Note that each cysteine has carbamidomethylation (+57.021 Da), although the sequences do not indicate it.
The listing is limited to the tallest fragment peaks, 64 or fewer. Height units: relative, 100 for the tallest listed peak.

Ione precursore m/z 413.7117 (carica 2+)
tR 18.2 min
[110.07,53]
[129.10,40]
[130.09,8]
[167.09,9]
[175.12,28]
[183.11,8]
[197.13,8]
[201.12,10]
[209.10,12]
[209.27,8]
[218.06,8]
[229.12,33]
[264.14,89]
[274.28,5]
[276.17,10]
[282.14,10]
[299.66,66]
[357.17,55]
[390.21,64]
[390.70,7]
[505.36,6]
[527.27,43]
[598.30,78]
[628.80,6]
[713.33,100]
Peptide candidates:
1. IDAHNTR (prob. 99%)
Modifications: none
Elemental formula: C33H55N13O12
Error: -0.6 ppm
Bond coverage: 6 of 6
Species: Homo sapiens
Precursor neutral mass: 825.409 Da
Fragment annotation:
110.07 → imm H
175.12 → y1
201.12 → a2
209.10 → int AH
229.12 → b2
264.14 → y4++
276.17 → y2
299.66 → y5++
357.17 → y6++
390.21 → y3
527.27 → y4
598.30 → y5
713.33 → y6

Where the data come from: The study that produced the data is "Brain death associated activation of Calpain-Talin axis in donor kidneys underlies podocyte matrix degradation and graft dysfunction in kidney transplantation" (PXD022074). Sample source (organism): Homo sapiens. Conditions of this sample: run type: fraction series; material: kidney cortex biopsy, pooled; fraction: gel slice 18. The protein sample was treated with trypsin for digestion. The instrument was Q Exactive HF.